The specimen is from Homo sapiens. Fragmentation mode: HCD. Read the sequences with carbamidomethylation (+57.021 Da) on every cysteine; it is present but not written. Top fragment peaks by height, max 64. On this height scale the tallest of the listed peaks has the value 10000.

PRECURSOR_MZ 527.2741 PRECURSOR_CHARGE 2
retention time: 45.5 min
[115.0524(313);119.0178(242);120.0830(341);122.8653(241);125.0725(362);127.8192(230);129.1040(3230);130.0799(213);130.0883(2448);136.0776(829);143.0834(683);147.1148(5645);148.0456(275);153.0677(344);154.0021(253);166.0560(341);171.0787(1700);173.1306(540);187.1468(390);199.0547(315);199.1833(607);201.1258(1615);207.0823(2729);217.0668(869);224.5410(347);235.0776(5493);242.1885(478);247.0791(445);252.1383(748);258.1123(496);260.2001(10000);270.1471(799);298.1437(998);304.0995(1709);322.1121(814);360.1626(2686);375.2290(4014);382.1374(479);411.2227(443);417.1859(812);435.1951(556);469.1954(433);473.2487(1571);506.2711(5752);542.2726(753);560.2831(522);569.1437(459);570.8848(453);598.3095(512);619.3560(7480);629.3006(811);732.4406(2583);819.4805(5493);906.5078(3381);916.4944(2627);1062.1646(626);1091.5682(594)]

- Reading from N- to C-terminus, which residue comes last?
  That is lysine (K).

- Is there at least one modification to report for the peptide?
  Affirmative: oxidation on M1.

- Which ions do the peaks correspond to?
  147.1148 -> y1 +K, 260.2001 -> y2 +L, 375.2290 -> y3 +D, 506.2711 -> y4 +M, 619.3560 -> y5 +L, 732.4406 -> y6 +L, 819.4805 -> y7 +S, 906.5078 -> y8 +S, 235.0776 -> b2 +M[Oxidation]S, 322.1121 -> b3 +S, 435.1951 -> b4 +L, 129.1040 -> y1-H2O, 130.0883 -> y1-NH3, 242.1885 -> y2-H2O, 171.0787 -> b2-CH4SO, 217.0668 -> b2-H2O, 258.1123 -> b3-CH4SO, 304.0995 -> b3-H2O, 417.1859 -> b4-H2O, 207.0823 -> a2, 173.1306 -> int(SL-CO), 201.1258 -> int(SL), 247.0791 -> int(MD), 360.1626 -> int(LMD), 473.2487 -> int(LLMD)

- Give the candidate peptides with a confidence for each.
  1. M[Oxidation]SSLLMDLK [0.99]